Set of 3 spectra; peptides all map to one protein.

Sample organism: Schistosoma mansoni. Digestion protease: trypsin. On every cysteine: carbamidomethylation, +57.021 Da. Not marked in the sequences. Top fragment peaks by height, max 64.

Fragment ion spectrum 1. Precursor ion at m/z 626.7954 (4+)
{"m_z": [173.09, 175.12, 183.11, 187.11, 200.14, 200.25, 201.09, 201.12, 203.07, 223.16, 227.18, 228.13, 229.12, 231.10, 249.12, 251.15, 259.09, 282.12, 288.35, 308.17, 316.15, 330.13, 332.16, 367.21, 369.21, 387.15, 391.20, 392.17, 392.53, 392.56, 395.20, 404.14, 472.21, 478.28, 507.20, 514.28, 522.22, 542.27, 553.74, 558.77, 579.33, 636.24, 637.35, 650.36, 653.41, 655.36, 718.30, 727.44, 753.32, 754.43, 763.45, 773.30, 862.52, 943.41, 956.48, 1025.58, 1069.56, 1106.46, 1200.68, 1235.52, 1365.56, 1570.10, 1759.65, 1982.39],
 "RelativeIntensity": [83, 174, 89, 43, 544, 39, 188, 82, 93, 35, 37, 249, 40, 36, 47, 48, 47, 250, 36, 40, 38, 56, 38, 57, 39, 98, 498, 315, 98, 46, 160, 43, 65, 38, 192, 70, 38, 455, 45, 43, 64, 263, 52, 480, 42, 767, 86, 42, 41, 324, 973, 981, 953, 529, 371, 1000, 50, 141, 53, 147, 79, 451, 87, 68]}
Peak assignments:
773.30  y6
655.36  b6
943.41  y8
542.27  b5
956.48  b9
754.43  b7
392.17  y3
636.24  y5
282.12  b3
507.20  y4
201.09  internal-AE
175.12  y1
395.20  b4
1235.52  y10
1106.46  y9
387.15  y6^2
203.07  internal-SD
718.30  y12^2
173.09  internal-AE-28
201.12  internal-DL-28
514.28  a5
472.21  y8^2
367.21  a4
330.13  internal-AEE
637.35  b6-18
1069.56  b10
251.15  internal-HI
259.09  internal-EE
553.74  y9^2
187.11  internal-VS
229.12  internal-DL
308.17  internal-GHI
316.15  internal-SDL
231.10  internal-EE-28
223.16  internal-HI-28
Best candidate: SGHIFLVSDLAEEYGIHEDCGR [99%]

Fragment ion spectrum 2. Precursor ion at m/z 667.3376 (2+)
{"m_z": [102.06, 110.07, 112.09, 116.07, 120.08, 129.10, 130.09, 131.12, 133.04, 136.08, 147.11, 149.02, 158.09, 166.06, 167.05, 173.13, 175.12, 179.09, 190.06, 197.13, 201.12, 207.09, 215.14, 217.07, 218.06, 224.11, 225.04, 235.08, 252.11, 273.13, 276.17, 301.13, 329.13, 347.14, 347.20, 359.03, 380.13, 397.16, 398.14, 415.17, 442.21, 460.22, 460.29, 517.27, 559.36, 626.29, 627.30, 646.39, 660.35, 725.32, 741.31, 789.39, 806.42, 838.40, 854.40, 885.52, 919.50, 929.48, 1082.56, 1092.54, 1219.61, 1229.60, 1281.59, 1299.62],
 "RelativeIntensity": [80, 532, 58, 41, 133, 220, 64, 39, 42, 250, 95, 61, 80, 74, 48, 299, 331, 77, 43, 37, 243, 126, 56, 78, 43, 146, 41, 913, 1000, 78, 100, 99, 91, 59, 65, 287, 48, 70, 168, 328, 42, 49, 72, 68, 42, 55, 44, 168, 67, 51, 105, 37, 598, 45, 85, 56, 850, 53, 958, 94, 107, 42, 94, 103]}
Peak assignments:
252.11  b2
1082.56  y9
235.08  b2-17
919.50  y8
806.42  y7
110.07  imm H
175.12  y1
415.17  b3
136.08  imm Y
646.39  y6
398.14  b3-17
224.11  a2
276.17  y2
301.13  internal-HY
329.13  internal-CSV-18
158.09  y1-17
273.13  internal-HY-28
460.29  y4
397.16  b3-18
347.20  y3
347.14  internal-CSV
112.09  imm R-17
460.22  internal-ICSV
559.36  y5
133.04  imm C(cam)
789.39  y7-17
Best candidate: NHYICSVLATR [99%]

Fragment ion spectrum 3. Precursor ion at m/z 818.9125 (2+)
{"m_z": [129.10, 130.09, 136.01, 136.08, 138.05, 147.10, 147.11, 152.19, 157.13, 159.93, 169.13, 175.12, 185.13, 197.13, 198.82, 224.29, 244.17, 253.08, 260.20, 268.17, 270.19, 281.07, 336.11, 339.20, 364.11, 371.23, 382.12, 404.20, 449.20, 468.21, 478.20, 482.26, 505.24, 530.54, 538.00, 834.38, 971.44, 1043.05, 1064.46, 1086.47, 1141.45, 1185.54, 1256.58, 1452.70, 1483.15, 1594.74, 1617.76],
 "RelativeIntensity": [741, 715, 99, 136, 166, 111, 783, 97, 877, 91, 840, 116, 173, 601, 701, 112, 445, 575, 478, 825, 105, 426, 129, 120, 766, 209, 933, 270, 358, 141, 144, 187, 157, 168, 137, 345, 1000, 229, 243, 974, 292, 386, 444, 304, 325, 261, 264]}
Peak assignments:
971.44  y8
1086.47  y9
157.13  a2
268.17  internal-PVA
147.11  y1
129.10  y1-18
130.09  y1-17
260.20  y2
1256.58  y11
1185.54  y10
834.38  y7
1452.70  y13
371.23  y3-18
482.26  internal-PVAVD
185.13  b2
Best candidate: AIPVAVDHSNEDEIK [99%]

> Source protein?
Dehydrogenase/reductase SDR family member 1 (A0A5K4F1L1).

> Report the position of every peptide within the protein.
AIPVAVDHSNEDEIK (65-79), NHYICSVLATR (137-147), SGHIFLVSDLAEEYGIHEDCGR (264-285).

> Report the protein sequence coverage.
15% of the protein: 48 of 326 residues.